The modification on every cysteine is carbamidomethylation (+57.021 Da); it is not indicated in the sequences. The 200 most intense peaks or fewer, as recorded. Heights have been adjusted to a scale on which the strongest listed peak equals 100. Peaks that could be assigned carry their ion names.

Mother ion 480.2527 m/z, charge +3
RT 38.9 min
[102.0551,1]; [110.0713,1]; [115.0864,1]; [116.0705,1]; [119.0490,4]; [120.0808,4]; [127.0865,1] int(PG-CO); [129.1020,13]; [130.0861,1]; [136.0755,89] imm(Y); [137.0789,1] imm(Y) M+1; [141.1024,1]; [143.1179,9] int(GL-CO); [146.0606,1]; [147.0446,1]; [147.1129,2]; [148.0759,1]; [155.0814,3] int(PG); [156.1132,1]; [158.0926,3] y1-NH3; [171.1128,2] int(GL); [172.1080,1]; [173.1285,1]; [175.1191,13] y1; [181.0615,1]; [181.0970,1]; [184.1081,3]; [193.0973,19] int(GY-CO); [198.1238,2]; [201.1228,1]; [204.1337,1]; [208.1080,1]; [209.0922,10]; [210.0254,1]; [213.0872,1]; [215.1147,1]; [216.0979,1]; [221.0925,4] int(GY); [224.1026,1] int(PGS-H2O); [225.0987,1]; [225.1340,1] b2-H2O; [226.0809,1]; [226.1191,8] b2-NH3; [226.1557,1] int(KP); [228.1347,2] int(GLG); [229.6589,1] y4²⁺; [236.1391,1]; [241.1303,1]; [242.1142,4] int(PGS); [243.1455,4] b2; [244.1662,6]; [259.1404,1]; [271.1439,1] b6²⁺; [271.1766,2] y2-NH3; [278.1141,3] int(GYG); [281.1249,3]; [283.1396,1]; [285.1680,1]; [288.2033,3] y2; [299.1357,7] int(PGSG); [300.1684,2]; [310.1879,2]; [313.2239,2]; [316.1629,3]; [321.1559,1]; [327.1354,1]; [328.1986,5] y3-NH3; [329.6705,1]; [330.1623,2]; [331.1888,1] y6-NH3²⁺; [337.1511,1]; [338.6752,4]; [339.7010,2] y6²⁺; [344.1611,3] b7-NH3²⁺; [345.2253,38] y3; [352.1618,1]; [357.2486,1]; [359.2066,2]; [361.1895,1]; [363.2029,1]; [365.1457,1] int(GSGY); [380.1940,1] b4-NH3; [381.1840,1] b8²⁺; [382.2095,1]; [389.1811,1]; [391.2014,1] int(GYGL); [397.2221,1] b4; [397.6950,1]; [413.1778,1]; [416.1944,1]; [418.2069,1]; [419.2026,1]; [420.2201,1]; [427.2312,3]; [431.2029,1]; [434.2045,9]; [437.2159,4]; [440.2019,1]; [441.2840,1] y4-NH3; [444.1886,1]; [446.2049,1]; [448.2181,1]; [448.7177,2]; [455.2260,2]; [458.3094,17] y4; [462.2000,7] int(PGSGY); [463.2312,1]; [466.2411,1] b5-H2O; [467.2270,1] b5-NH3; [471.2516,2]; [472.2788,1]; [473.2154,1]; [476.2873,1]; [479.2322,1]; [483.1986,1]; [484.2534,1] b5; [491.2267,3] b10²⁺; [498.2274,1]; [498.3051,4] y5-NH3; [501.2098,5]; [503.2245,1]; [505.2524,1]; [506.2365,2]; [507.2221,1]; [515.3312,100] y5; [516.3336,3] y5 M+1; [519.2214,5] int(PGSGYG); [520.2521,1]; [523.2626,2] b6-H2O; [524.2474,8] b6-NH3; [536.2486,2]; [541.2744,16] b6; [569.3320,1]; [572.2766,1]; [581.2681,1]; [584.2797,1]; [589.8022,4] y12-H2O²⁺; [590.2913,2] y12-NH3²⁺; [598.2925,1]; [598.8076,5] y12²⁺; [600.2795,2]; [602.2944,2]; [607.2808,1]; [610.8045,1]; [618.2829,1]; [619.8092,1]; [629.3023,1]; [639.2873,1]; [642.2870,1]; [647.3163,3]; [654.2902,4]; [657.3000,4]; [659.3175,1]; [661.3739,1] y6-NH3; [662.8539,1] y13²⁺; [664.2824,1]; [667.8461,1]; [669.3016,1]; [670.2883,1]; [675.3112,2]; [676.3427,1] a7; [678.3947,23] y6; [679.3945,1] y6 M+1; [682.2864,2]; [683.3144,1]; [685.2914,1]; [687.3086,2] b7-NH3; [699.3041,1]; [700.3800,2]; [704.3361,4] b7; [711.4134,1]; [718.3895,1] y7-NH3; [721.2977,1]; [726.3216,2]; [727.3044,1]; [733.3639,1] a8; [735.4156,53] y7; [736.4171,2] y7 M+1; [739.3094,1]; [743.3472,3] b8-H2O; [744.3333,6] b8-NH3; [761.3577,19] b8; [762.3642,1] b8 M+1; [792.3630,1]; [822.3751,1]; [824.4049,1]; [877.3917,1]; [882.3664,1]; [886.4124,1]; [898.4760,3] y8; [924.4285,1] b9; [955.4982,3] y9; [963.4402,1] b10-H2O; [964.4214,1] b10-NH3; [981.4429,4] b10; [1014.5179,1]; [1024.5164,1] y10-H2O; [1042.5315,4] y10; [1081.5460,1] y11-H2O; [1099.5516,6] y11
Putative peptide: NKPGSGYGYGLGIR
Estimated confidence: 98%
PTMs: none; Calculated mass: 1437.7365 Da; Mass error: -0.1 ppm; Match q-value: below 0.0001; Source protein: Outer envelope protein 80 (KIW84_057916, A0A9D4X4X6)

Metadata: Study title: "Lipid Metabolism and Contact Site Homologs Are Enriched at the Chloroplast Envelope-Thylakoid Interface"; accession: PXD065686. Sample: Lathyrus oleraceus. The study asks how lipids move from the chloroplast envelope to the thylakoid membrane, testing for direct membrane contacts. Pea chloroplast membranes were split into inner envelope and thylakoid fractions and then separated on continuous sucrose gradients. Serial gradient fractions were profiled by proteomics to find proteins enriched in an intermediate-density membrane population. Sample conditions: material: chloroplast membrane fraction; extract: sucrose gradient membrane fraction, in-gel tryptic digest. The peptides result from digestion with trypsin. Instrument used: Orbitrap Eclipse.